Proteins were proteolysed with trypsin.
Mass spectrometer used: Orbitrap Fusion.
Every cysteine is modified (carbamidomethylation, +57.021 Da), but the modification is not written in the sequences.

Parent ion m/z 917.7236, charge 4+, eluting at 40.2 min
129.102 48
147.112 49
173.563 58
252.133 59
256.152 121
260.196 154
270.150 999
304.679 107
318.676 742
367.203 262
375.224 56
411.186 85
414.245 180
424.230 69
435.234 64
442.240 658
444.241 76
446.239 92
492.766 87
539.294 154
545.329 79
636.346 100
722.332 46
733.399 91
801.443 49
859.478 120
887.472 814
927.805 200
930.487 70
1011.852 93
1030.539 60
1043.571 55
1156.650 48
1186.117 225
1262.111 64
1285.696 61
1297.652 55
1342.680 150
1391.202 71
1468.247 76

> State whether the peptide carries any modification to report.
No, there is none to report.

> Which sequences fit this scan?
ERGVPPPPGPPSEPVDWNFAQKELLEQQGIDIK
Estimated confidence: very high

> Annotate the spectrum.
y1 147.112; y2 260.196; y3 375.224; y5 545.329; y7 801.443; y8 930.487; y9 1043.571; y10 1156.650; y11 1285.696; y17²⁺ 1030.539; y20²⁺ 1186.117; y23²⁺ 1342.680; y24²⁺ 1391.202; y24³⁺ 927.805; y26²⁺ 1468.247; b4 442.240; b5 539.294; b5²⁺ 270.150; b6 636.346; b6²⁺ 318.676; b7 733.399; b7²⁺ 367.203; b9 887.472; b9²⁺ 444.241; b10²⁺ 492.766; b13 1297.652; y1-H2O 129.102; b4-H2O 424.230; b9-H2O²⁺ 435.234; a4 414.245; a9 859.478; int PPG 252.133; int PPSE 411.186; int PPPPG 446.239

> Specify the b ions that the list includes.
b4, b5, b6, b7, b9, b10 and b13.